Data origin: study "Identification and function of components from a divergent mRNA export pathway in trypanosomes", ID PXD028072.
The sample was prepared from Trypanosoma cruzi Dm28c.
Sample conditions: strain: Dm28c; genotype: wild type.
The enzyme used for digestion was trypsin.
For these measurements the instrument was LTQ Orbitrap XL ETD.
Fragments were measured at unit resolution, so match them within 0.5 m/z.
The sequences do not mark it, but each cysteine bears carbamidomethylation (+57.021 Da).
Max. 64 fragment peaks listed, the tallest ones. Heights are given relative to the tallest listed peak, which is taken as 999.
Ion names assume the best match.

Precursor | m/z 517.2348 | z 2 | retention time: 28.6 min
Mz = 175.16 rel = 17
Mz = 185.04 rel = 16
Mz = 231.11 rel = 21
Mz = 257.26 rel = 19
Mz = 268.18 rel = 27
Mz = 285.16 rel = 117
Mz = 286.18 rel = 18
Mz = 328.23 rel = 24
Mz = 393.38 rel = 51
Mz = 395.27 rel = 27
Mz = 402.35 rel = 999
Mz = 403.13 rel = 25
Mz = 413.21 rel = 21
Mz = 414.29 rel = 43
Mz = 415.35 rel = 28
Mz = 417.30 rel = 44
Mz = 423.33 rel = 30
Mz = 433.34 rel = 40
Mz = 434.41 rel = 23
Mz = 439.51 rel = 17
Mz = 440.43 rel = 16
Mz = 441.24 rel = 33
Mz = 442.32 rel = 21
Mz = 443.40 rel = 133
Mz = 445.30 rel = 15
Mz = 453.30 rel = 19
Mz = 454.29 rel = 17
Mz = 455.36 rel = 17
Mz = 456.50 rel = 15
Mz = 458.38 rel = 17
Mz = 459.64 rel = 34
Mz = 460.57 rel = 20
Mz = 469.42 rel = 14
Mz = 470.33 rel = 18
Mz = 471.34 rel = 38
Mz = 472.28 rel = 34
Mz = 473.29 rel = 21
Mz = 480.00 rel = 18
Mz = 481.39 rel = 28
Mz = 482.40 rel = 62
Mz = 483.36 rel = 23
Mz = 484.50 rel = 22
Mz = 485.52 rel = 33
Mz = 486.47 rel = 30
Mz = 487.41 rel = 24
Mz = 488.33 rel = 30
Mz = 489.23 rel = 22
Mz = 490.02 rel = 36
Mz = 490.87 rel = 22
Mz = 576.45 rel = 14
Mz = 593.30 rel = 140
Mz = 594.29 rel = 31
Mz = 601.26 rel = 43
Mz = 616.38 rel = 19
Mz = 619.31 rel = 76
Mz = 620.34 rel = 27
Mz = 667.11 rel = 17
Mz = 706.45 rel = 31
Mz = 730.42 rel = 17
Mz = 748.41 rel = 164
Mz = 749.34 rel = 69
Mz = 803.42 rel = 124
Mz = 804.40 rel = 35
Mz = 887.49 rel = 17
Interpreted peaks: 433.34 (y4), 593.30 (y5), 706.45 (y6), 803.42 (y7), 402.35 (y7^2), 231.11 (b2), 328.23 (b3), 441.24 (b4), 601.26 (b5), 413.21 (a4), 594.29 (y5 iso1), 804.40 (y7 iso1)
Sequence: DDPICGTQK
Estimated confidence: 99%
PTMs: only the fixed ones; Formula: C41H68N12O17S; Monoisotopic mass: 1032.4546 Da; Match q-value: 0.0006; Protein match: AB hydrolase-1 domain-containing protein (TCDM_00679, V5BBC2); Residues: 359-367; Species: Trypanosoma cruzi; Observed mass: 1032.455 Da; Residues whose order the peaks leave open: G6-K9